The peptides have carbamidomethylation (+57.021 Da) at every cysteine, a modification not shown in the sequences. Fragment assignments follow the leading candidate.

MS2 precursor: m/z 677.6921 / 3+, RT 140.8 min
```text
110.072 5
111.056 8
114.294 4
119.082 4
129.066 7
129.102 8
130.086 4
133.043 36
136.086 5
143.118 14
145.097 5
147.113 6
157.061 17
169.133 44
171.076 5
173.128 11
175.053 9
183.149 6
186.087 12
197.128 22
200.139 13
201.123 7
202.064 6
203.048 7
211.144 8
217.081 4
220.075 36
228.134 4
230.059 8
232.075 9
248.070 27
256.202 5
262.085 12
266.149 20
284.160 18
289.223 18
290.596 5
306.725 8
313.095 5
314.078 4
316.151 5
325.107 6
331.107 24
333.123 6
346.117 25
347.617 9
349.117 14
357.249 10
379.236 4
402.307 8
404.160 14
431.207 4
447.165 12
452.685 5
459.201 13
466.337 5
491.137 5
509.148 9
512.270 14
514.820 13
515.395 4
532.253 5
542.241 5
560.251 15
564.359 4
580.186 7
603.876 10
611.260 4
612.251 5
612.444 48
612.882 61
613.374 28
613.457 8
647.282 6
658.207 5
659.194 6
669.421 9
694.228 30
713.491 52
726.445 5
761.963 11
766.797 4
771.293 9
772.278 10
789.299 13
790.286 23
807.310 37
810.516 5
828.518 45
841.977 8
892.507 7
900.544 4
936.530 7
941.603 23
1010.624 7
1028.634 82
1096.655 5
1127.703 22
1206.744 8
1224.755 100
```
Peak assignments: y1 +K (147.113), y2 +K[Methyl] (289.223), y3 +L (402.307), y4 +L (515.395), y5 +P (612.444), y5^2 (306.725), y6 +T (713.491), y6^2 (357.249), y7 +D (828.518), y8 +L (941.603), y9 +S (1028.634), y9^2 (514.820), y10 +V (1127.703), y10^2 (564.359), y11 +P (1224.755), y11^2 (612.882), y12^2 +L (669.421), y13^2 +N (726.445), y14^2 +A (761.963), y15^2 +C (841.977), y16^2 +T (892.507), b2 +CS (248.070), b3 +T (349.117), b4 +C (509.148), b5 +A (580.186), b6 +N (694.228), b7 +L (807.310), y1-18 (129.102), y1-17 (130.086), y9-18 (1010.624), y11-18 (1206.744), y11-18^2 (603.876), b2-18 (230.059), b3-18 (331.107), b4-18 (491.137), b7-18 (789.299), b7-17 (790.286), a1 (133.043), a2 (220.075), int. PV-28 (169.133), int. SL-28 (173.128), int. LP-28 (183.149), int. AN (186.087), int. PV (197.128), int. NL-28 (200.139), int. SL (201.123), int. LP (211.144), int. DT (217.081), int. NL (228.134), int. CA (232.075), int. LK[Methyl] (256.202), int. TC (262.085), int. PVS-18 (266.149), int. PVS (284.160), int. SLD (316.151), int. TCA (333.123), int. CAN (346.117), int. TCAN (447.165), int. CANL (459.201), int. PLLK[Methyl] (466.337), int. PVSLD (512.270)
Proposed sequence: CSTCANLPVSLDTPLLK[Methyl]K
Probability correct: 0.90
Molecular formula: C87H151N23O28S2 | Calculated monoisotopic mass: 2030.0540 Da | Precursor mass error: +0.2 ppm | Taxon: Homo sapiens | Neutral mass: 2030.054 Da

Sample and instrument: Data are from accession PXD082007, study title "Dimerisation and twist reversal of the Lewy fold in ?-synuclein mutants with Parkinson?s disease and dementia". The specimen is from Homo sapiens. The sample: material: brain; extract: sarkosyl-insoluble fraction; clinical group: Parkinson's disease; method: label-free LC-MS/MS, Q Exactive Plus. The proteins were cleaved with trypsin. The technique used to fragment the peptides was HCD.